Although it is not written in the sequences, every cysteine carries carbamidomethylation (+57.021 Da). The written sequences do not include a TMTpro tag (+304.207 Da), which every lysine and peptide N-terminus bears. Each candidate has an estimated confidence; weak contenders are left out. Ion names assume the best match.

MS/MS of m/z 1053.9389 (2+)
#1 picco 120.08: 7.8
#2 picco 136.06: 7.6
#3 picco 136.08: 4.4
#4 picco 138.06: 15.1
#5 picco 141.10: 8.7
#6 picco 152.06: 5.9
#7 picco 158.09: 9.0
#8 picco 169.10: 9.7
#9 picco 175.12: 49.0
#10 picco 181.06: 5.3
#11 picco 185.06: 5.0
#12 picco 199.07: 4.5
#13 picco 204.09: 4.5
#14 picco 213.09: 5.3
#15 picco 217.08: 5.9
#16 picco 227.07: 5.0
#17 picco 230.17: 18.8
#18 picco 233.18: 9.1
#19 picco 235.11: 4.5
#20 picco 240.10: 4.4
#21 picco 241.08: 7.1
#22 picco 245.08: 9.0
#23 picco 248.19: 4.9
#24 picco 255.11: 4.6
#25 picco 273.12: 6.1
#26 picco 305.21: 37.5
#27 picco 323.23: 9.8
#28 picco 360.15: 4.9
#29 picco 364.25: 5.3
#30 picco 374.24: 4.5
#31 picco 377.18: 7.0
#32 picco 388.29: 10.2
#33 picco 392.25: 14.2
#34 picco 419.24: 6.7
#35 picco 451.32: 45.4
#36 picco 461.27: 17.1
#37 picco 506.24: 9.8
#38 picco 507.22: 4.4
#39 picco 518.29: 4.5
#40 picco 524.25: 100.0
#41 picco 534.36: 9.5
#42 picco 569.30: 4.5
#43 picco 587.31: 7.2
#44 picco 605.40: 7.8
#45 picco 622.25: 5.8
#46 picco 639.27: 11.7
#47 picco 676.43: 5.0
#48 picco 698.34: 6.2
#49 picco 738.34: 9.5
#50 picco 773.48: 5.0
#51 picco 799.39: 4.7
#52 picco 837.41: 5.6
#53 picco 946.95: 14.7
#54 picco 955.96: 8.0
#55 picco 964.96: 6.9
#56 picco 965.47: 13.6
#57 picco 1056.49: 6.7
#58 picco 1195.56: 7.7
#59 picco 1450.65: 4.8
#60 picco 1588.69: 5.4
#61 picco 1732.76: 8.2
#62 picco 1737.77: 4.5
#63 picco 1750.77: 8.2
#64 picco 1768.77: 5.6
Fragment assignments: immonium F = 120.08; y1-17 = 158.09; y1 = 175.12; internal-FS = 235.11; y2-17 = 273.12; whole tag = 305.21; y3-17 = 360.15; a1 = 364.25; y3 = 377.18; b1 = 392.25; b2-98 = 461.27; y4-18 = 506.24; y4-17 = 507.22; b3-98 = 518.29; y4 = 524.25; y5-17 = 622.25; y5 = 639.27; y6 = 738.34; y7 = 837.41; y8 = 965.47; y10 = 1195.56; y13-98 = 1450.65
Rank 1: SS[+79.9663]GS[+79.9663]ETEQVVDFSDR (prob. 90%)
Elemental formula: C74[13C]7H130N20[15N]2O39P2 | Calculated mass: 2105.8516 Da | Error: +5.5 ppm | Matched intensity: 50% | Species: Mus musculus | Measured neutral mass: 2105.863 Da | Order not fixed by the main ion series: S2-E5, T6-E7, S13-D14

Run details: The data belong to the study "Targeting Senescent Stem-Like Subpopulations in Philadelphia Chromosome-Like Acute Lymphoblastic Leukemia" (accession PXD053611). In terms of species, the sample is from Mus musculus. The study looks for mechanisms of therapeutic escape in CRLF2-rearranged Ph-like acute lymphoblastic leukemia patient-derived xenografts treated in vivo with the JAK inhibitor ruxolitinib. Leukemia cells harvested at five treatment timepoints from two xenograft models were combined in one TMT16 phosphoproteomics pool. The pool was fractionated, and each run is one fraction. The digesting enzyme was trypsin. Mass spectrometer Q Exactive HF, fragmentation HCD.